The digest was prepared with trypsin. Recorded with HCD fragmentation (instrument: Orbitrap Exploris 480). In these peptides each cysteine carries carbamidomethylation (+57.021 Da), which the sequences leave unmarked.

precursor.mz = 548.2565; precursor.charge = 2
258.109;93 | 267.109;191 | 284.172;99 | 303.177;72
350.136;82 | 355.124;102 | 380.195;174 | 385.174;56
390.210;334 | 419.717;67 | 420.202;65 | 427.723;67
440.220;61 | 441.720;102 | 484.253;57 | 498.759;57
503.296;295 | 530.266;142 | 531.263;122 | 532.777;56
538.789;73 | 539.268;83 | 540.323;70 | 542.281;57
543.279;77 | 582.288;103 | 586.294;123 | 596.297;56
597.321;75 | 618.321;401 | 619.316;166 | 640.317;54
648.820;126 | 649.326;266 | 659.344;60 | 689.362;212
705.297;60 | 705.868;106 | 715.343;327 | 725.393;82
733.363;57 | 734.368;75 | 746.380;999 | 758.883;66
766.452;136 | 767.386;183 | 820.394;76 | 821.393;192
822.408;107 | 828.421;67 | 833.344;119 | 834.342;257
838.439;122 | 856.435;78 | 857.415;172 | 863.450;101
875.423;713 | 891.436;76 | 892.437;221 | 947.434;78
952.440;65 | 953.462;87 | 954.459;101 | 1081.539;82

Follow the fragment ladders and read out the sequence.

Charge 2+ and m/z 548.2565 put the neutral mass of the precursor at 1094.498 Da.

y-ion ladder, read starting at the C-terminus, from H2O plus a proton (19.018):
y2 303.177: +284.159 = possibly Q + R
y3 390.210: +87.033 = S
y4 503.296: +113.086 = L/I
y5 618.321: +115.025 = D
y6 689.362: +71.041 = A
y7 746.380: +57.018 = G
y8 875.423: +129.043 = E
Subtracting the last y ion from MH+: 220.08 = possibly G + Y

These singly charged ions give only part of the sequence: {220.08}EGADLS{284.159}. Read L as L or I.

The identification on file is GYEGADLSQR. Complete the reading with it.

GY weighs 220.085, for the gap of 220.08.
QR weighs 284.160, for the gap of 284.159.
The peptide's calculated mass is 1094.499 Da.

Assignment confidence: secure, 99%
Labelled peaks: 746.380 -> y7+, 875.423 -> y8+, 618.321 -> y5+, 390.210 -> y3+, 503.296 -> y4+, 689.362 -> y6+, 857.415 -> y8-H2O+, 258.109 -> internal EGA, 350.136 -> b3+, 303.177 -> y2+